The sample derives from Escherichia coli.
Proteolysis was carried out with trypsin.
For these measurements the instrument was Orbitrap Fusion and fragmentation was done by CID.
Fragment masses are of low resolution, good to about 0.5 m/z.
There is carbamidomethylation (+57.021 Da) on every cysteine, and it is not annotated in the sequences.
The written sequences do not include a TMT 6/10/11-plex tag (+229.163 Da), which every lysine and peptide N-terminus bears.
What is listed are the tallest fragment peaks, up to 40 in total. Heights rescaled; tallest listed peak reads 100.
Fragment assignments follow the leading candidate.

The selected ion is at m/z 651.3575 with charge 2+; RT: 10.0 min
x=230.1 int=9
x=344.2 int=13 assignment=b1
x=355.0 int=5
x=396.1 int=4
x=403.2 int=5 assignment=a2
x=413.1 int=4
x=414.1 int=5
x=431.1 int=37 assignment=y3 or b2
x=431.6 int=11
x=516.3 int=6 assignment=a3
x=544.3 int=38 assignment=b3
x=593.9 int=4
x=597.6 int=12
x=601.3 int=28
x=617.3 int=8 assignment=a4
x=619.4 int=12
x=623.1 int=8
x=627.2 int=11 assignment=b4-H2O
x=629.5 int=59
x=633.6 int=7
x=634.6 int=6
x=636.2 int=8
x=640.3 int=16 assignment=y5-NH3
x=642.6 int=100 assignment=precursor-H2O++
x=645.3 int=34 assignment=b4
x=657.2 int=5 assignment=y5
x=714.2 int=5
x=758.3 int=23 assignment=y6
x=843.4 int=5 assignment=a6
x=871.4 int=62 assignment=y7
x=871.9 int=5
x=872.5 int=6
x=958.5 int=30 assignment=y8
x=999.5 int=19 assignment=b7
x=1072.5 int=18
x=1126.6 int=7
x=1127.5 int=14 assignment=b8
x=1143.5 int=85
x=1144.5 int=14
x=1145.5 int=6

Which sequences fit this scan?
NSLTPEQQR
Estimated probability: 99%

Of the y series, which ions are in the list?
y5, y6, y7 and y8.